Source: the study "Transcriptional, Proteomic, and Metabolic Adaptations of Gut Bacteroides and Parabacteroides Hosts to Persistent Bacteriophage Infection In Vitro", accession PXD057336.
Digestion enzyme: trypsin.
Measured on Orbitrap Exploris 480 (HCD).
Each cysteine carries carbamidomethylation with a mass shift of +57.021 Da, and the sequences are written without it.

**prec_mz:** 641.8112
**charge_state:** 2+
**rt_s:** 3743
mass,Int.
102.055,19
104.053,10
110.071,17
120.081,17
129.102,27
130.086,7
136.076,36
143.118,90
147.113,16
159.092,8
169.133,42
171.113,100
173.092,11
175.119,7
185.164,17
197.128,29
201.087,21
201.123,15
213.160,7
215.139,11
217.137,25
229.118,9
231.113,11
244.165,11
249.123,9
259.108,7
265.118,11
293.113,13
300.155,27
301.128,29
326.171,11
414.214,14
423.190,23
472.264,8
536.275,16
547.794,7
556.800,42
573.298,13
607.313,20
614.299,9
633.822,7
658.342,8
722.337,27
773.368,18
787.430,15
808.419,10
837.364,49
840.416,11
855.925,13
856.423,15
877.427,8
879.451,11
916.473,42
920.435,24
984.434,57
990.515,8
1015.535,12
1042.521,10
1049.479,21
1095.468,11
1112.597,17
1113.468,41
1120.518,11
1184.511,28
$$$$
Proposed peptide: YEINAGYPMPK (good)
Modifications: none; Calculated mass: 1281.6064 Da; Precursor error: +1.2 ppm; Share of listed intensity explained: 13%; Bond coverage: 5 of 10; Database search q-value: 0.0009; Precursor neutral mass: 1281.608 Da
Fragment matches:
102.055 → imm(E)
104.053 → imm(M)
129.102 → y1-H2O
130.086 → y1-NH3
136.076 → imm(Y)
147.113 → y1
244.165 → y2
265.118 → a2
293.113 → b2
472.264 → y4
877.427 → y8
990.515 → y9
Likely also present: VAEFDDALM[+15.9949]EK [z=2] - b2 171.113, b3 300.155, y3 423.190, y4 536.275, y5 607.313, y6 722.337, y7 837.364, y8 984.434, y10 1184.511